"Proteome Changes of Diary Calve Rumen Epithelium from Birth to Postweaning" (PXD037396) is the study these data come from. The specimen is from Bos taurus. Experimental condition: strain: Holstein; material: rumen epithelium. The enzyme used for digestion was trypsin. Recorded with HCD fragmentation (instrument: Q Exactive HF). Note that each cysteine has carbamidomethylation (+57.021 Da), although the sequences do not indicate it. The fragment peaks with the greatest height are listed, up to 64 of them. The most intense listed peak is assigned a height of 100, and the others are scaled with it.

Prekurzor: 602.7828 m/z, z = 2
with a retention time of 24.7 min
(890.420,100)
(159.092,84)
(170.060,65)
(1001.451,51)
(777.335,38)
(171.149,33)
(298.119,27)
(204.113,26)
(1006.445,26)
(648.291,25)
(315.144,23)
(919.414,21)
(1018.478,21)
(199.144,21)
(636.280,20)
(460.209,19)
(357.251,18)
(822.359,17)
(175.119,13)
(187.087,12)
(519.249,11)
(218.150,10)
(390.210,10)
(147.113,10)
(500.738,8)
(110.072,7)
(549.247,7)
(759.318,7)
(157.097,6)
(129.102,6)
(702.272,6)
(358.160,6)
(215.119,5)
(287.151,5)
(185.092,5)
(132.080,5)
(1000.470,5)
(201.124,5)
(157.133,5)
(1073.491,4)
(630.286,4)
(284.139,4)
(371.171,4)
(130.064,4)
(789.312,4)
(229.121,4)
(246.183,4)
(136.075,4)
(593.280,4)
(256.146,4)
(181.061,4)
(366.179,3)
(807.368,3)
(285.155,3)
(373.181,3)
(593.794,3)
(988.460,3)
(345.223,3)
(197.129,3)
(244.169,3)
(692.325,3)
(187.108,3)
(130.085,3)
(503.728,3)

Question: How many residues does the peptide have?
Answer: Number of residues: 9.

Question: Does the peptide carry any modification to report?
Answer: No, none.

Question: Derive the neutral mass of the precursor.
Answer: Take the m/z, subtract 1.00728, multiply what remains by 2, and you get 1203.551 Da.

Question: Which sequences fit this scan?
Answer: WQLEEESQR
Match confidence: 0.99
Alternatives: none in contention

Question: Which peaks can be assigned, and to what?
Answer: [(175.119, "y1 +R"), (390.210, "y3 +SQ"), (519.249, "y4 +E"), (648.291, "y5 +E"), (777.335, "y6 +E"), (890.420, "y7 +L"), (1018.478, "y8 +Q"), (315.144, "b2 +WQ"), (373.181, "y3-NH3"), (630.286, "y5-H2O"), (759.318, "y6-H2O"), (1000.470, "y8-H2O"), (1001.451, "y8-NH3"), (500.738, "y8-H2O^2"), (298.119, "b2-NH3"), (287.151, "a2"), (159.092, "imm. W")]

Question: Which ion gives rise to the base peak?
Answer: The ion at m/z 890.420 is y7, corresponding to the last 7 residues (LEEESQR), charge 1+.

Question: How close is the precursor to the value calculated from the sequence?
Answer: Using the theoretical m/z of 602.7833, one obtains an error of -0.8 ppm.

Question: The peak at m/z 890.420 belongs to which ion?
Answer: m/z 890.420 is identified as y7, representing the last 7 residues (LEEESQR), charge 1+.